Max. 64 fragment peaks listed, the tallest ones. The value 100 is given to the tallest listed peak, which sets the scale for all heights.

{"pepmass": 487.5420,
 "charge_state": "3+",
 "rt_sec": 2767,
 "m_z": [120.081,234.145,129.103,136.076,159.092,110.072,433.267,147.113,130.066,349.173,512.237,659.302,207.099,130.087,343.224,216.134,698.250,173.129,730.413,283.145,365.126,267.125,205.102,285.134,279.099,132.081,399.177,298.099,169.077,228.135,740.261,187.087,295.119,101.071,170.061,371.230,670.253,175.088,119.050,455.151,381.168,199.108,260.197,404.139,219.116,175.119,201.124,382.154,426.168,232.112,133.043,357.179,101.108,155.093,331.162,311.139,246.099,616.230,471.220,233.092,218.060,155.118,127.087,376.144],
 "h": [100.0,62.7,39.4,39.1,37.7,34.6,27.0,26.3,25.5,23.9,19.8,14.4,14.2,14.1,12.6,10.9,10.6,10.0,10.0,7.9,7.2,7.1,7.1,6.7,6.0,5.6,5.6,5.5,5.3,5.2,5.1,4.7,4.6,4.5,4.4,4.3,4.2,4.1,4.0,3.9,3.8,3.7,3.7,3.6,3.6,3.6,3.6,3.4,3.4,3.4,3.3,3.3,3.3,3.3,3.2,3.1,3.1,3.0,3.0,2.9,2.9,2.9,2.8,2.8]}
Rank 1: NFHC[Carbamidomethyl]GWFYDSK
Est. probability: 99%
PTMs: carbamidomethylation on C4; Chemical formula: C68H85N17O18S; Calculated monoisotopic mass: 1459.5979 Da; Matched intensity: 68%; Backbone bonds with an ion: 7 of 10; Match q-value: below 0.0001; Neutral mass: 1459.604 Da
Fragment assignments:
  101.108 immonium K
  110.072 immonium H
  120.081 immonium F
  129.103 y1-H2O
  130.087 y1-NH3
  133.043 immonium C(cam)
  136.076 immonium Y
  147.113 y1
  159.092 immonium W
  175.088 y3^2
  216.134 y2-H2O
  218.060 internal C[Carbamidomethyl]G
  234.145 y2
  279.099 internal YD
  283.145 internal FY-CO
  285.134 internal FH
  298.099 internal HC[Carbamidomethyl]
  311.139 internal FY
  331.162 y3-H2O
  349.173 y3
  381.168 b3-H2O
  382.154 b3-NH3
  399.177 b3
  404.139 internal C[Carbamidomethyl]GW
  426.168 internal FYD
  512.237 y4
  616.230 b5
  659.302 y5

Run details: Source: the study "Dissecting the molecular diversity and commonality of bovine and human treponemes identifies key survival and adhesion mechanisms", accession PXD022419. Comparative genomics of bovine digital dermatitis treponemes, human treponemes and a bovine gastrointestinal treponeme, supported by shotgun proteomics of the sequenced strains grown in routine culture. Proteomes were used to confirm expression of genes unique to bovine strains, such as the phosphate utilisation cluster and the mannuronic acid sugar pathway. Sample conditions: material: cell pellet. Enzyme used for proteolysis: trypsin. Tandem mass spectra were obtained on Q Exactive.